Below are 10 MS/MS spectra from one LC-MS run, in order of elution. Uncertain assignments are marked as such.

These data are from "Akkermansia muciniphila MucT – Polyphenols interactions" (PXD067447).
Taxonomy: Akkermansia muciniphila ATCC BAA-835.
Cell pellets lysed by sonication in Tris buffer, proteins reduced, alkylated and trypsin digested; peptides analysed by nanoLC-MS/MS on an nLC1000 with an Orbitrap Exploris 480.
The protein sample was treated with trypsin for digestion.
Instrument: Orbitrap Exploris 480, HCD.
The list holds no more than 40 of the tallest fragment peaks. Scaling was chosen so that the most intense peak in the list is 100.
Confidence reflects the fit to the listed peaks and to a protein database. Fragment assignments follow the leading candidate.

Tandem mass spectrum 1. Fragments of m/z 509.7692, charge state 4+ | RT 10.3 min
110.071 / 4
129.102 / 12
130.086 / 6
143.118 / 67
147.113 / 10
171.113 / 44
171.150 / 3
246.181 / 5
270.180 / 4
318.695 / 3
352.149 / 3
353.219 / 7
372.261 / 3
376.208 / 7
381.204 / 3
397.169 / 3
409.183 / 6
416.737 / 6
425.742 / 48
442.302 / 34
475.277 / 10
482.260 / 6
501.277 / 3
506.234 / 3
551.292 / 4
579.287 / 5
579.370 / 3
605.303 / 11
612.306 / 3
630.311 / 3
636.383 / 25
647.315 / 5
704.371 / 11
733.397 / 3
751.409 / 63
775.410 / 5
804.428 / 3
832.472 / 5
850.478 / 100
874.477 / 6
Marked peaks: no ion series assigned
Matches: no peptide assigned

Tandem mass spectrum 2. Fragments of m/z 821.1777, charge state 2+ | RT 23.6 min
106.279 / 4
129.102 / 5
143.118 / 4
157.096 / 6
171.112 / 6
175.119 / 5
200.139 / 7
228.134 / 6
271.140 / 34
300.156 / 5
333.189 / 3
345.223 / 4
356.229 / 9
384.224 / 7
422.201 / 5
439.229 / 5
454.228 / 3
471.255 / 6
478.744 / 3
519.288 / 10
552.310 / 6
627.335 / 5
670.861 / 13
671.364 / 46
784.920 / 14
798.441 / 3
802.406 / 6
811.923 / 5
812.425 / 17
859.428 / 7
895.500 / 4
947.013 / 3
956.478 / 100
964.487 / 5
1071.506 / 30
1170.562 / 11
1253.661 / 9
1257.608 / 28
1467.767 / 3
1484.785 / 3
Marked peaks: no ion series assigned
Matches: not identified
Some peaks fit a peptide that may have been co-isolated: GVNISVDPGPADSVSAR (2+), giving b2 157.096, y1 175.119, b3 271.140, y3 333.189, b4 384.224, b5 471.255, y5 519.288, y8 802.406, y9 859.428, y10 956.478, y11 1071.506, y13 1257.608

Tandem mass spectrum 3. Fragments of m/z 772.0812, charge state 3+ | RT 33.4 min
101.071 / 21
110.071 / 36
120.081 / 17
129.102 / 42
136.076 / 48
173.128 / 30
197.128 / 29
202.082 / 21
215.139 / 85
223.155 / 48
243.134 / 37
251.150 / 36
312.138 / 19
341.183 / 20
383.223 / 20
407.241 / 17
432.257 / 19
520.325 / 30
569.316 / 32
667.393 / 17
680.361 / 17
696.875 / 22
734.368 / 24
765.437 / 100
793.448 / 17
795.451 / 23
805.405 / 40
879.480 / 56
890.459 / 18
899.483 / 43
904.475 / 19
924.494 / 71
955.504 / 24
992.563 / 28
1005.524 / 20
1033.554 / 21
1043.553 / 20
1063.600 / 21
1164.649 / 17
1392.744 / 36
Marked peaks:
* 899.483 = y18 2+
* 955.504 = y9
Matches:
- SASAVTTTGNGVVLTKAVNAGPEK[Acetyl]	0.30
- TLAAQM[Oxidation]PVNELLKRMEALNR	0.10
- other	0.60

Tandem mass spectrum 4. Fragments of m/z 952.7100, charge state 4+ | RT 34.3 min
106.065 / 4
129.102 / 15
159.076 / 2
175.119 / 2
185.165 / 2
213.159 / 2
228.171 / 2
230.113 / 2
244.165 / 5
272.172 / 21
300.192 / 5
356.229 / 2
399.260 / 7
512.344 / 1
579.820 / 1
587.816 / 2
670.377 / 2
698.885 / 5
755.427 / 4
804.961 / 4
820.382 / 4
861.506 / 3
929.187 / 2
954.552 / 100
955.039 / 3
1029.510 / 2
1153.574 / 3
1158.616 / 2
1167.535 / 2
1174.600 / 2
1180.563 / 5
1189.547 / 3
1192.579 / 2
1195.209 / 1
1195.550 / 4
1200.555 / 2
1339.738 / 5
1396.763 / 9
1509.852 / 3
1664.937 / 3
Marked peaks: no ion series assigned
Matches: no reliable match

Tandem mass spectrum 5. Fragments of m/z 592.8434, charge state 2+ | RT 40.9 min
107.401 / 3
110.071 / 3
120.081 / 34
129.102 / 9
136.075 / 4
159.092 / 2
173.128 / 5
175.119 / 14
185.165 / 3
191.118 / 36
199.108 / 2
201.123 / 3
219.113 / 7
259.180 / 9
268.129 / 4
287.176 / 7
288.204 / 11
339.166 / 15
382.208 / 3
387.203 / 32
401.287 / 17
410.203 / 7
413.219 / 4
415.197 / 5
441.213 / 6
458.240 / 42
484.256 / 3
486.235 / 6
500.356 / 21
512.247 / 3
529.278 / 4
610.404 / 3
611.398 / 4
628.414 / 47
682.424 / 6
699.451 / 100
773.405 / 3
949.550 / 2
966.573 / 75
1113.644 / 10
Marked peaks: no ion series assigned
Matches: none found

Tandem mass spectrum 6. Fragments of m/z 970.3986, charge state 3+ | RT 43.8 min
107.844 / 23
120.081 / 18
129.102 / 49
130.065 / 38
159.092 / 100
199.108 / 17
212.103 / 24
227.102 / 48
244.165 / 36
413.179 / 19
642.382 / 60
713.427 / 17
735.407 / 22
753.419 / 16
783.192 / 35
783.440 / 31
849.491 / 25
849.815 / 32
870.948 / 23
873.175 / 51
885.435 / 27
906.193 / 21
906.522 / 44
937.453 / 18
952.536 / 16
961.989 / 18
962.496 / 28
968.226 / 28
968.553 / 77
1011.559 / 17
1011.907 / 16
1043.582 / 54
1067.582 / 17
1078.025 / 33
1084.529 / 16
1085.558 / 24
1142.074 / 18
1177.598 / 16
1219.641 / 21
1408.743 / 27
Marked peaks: no ion series assigned
Matches: not identified

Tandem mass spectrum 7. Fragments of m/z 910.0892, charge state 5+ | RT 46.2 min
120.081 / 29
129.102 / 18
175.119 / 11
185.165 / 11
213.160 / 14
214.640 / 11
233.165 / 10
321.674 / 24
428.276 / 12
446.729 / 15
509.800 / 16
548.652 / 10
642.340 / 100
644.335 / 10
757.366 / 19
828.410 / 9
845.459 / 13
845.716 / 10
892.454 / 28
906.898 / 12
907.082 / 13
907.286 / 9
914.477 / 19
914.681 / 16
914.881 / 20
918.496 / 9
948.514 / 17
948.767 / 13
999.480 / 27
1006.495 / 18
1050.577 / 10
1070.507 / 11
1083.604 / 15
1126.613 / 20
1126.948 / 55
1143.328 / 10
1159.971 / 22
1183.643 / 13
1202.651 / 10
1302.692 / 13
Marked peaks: no ion series assigned
Matches: no peptide assigned

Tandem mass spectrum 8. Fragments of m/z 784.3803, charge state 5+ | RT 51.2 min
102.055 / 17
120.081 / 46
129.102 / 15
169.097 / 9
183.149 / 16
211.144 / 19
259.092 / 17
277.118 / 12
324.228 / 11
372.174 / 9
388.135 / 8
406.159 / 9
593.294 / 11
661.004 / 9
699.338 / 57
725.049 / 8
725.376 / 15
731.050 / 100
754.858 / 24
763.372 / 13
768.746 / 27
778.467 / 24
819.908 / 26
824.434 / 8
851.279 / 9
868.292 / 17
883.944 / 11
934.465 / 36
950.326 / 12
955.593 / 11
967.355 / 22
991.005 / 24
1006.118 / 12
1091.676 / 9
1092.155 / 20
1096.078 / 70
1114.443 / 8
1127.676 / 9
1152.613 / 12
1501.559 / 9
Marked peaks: no ion series assigned
Matches: no reliable match

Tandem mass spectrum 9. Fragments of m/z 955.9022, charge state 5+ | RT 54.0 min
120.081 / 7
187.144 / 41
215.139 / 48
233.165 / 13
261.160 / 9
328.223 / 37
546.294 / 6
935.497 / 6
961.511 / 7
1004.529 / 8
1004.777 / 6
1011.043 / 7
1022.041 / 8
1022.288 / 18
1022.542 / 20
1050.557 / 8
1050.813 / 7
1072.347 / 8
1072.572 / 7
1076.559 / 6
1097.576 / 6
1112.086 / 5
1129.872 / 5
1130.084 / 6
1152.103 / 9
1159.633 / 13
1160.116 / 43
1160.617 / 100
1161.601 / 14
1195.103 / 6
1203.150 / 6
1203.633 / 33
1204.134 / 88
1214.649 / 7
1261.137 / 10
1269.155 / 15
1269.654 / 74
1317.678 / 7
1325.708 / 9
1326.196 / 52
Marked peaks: no ion series assigned
Matches: none found

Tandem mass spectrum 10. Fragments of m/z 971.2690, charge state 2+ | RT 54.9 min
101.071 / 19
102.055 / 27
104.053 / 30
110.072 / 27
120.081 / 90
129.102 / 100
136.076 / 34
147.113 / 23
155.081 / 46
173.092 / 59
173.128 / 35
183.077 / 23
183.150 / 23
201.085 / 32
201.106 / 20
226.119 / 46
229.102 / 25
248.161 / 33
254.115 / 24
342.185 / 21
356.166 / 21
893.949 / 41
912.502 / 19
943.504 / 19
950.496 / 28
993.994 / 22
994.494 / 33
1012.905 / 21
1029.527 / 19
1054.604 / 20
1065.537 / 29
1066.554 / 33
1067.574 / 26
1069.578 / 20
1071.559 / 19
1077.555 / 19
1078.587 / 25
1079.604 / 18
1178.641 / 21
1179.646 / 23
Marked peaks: no ion series assigned
Matches: none found